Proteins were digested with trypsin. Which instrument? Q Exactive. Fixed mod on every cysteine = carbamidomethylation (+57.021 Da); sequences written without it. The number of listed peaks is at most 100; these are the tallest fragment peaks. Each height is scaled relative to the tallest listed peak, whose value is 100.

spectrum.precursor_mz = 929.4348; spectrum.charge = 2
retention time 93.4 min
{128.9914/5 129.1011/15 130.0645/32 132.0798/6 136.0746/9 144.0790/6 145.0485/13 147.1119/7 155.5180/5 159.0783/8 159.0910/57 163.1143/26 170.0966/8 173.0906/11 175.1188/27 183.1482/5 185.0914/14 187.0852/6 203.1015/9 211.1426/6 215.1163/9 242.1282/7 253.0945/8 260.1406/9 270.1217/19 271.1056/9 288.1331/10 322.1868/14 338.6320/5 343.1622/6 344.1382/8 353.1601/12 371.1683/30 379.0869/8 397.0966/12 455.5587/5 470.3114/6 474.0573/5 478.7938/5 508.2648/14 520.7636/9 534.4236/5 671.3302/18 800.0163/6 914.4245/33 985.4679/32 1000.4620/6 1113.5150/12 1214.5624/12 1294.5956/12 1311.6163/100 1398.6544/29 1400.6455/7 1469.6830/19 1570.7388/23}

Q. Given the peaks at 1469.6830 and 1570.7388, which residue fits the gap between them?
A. With a residue mass of 101.0477, threonine (T) matches the gap of 101.0558.

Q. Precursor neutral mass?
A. The neutral mass is 1856.855 Da, from (m/z − 1.00728) × 2.

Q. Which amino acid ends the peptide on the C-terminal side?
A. The residue is arginine (R).

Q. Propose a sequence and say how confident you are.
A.
#1 WTTASPTQAGWYWFR (99%)

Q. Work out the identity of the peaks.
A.
1311.6163 y10
159.0910 W immonium
914.4245 y6
985.4679 y7
371.1683 b3-H2O
1398.6544 y11
175.1188 y1
1570.7388 y13
1469.6830 y12
270.1217 b2-H2O
671.3302 y4
185.0914 int. SP
322.1868 y2
508.2648 y3
1113.5150 y8
1214.5624 y9
1294.5956 y10-NH3
173.0906 int. TA
288.1331 b2
136.0746 Y immonium
260.1406 a2
203.1015 int. TT

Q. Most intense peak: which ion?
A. Identity of m/z 1311.6163: y10 - the last 10 residues (PTQAGWYWFR), charge 1+.

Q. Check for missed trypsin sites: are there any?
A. No missed sites.